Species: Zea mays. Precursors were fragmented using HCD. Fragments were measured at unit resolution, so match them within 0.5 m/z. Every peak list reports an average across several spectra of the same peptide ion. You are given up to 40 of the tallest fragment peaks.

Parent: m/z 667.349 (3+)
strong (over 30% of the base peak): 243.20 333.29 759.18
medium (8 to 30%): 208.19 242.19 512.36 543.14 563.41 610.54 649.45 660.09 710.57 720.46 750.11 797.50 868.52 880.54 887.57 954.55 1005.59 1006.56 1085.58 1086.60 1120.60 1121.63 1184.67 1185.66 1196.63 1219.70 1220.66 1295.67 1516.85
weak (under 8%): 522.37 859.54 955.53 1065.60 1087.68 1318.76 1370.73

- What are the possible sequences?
  EIIQPTVVDHASFMVWK (very high)

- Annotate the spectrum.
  {"333.29": "y2", "563.41": "y4", "797.50": "y6", "868.52": "y7", "1005.59": "y8", "1120.60": "y9", "1219.70": "y10", "610.54": "y10^2", "1318.76": "y11", "660.09": "y11^2", "1516.85": "y13", "759.18": "y13^2", "243.20": "b2", "880.54": "b8", "750.11": "y13-H2O^2", "1006.56": "y8 13C", "1121.63": "y9 13C", "1220.66": "y10 13C"}

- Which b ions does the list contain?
  b2 and b8.

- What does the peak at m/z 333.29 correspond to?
  The peak at m/z 333.29 is y2: the last 2 residues (WK), charge 1+.

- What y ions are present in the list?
  y2, y4, y6, y7, y8, y9, y10, y11 and y13.